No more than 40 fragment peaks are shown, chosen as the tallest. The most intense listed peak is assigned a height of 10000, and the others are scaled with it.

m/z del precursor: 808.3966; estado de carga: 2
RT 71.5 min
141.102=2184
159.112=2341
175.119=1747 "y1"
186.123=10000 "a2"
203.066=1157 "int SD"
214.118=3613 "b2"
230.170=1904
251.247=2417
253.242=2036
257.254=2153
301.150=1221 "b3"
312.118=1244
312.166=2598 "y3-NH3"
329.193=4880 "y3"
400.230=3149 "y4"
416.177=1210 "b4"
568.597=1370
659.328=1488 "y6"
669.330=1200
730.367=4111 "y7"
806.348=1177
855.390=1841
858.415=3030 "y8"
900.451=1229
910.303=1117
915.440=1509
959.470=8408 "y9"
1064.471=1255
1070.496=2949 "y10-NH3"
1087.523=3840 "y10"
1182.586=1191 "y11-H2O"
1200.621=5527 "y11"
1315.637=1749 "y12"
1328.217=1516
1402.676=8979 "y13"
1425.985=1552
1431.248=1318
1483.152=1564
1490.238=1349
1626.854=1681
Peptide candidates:
  NVSDLQTQAC[+57.0215]VAPGR (99%)
PTMs: carbamidomethylation on C10; Calculated mass: 1614.7784 Da; Share of listed intensity explained: 68%; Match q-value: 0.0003; Stretches of unproven order: N1-V2, C10-V11, P13-G14

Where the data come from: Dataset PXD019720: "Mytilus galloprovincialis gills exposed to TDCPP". Sampled organism(s): Mytilus galloprovincialis. The sample: run type: fraction series; material: gills; mixed conditions: control, solvent control (acetone) and TDCPP 10 µg/L at 7 and 28 days; extract: high pH reversed-phase peptide fraction; fraction: fraction 1. Cleaved with trypsin. The measurements were made on LTQ Orbitrap Elite.